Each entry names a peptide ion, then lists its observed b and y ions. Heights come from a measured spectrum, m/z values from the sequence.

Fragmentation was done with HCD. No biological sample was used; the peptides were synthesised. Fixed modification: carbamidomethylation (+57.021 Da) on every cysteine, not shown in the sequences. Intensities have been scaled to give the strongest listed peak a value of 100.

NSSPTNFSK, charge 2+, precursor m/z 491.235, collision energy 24
147.113 [2.0] (y1)
202.082 [44.0] (b2)
234.145 [3.0] (y2)
289.114 [12.0] (b3)
347.182 [21.0] (y6++)
381.213 [2.0] (y3)
390.698 [6.0] (y7++)
434.214 [2.0] (y8++)
495.256 [3.0] (y4)
596.304 [4.0] (y5)
693.357 [100.0] (y6)
780.389 [36.0] (y7)
867.421 [6.0] (y8)

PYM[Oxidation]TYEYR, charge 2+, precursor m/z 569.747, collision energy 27
175.119 [8.5] (y1)
261.123 [53.2] (b2)
338.182 [44.7] (y2)
408.159 [33.0] (b3)
439.689 [5.3] (y6++)
467.225 [12.8] (y3)
509.206 [6.4] (b4)
521.221 [21.3] (y7++)
630.288 [25.5] (y4)
672.270 [2.1] (b5)
731.336 [76.6] (y5)
801.312 [7.4] (b6)
878.371 [100.0] (y6)
1041.435 [62.7] (y7)

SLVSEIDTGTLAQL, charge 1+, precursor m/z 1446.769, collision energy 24
260.160 [4.3] (y2)
516.266 [9.7] (b5)
545.329 [4.3] (y5)
602.351 [8.6] (y6)
629.350 [20.4] (b6)
703.398 [26.9] (y7)
744.377 [12.9] (b7)
818.425 [31.2] (y8)
845.425 [40.9] (b8)
902.447 [16.1] (b9)
931.509 [11.8] (y9)
1003.494 [54.8] (b10)
1060.552 [5.4] (y10)
1116.578 [52.7] (b11)
1147.584 [14.0] (y11)
1187.615 [100.0] (b12)
1246.652 [6.5] (y12)
1315.674 [61.3] (b13)

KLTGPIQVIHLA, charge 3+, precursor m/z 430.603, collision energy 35
203.139 [5.0] (y2)
242.186 [3.0] (b2)
249.158 [2.0] (b5++)
276.679 [2.0] (y5++)
340.198 [52.0] (y3)
343.234 [3.0] (b3)
400.255 [100.0] (b4)
453.282 [20.0] (y4)
497.308 [40.0] (b5)
552.350 [18.0] (y5)
610.392 [23.0] (b6)
680.409 [9.0] (y6)
738.451 [5.0] (b7)
793.493 [1.0] (y7)

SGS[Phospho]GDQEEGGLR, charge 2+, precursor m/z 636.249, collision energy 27
145.061 [13.0] (b2)
175.119 [26.0] (y1)
288.203 [9.0] (y2)
312.059 [19.0] (b3)
345.224 [18.0] (y3)
394.698 [29.0] (y7++)
402.246 [98.0] (y4)
452.212 [2.0] (y8++)
480.723 [4.0] (y9++)
484.108 [24.0] (b5)
531.289 [99.0] (y5)
564.222 [4.0] (y10++)
592.733 [3.0] (y11++)
612.166 [6.0] (b6)
660.331 [100.0] (y6)
741.209 [7.0] (b7)
788.390 [97.0] (y7)
870.251 [5.0] (b8)
903.417 [31.0] (y8)
960.438 [52.0] (y9)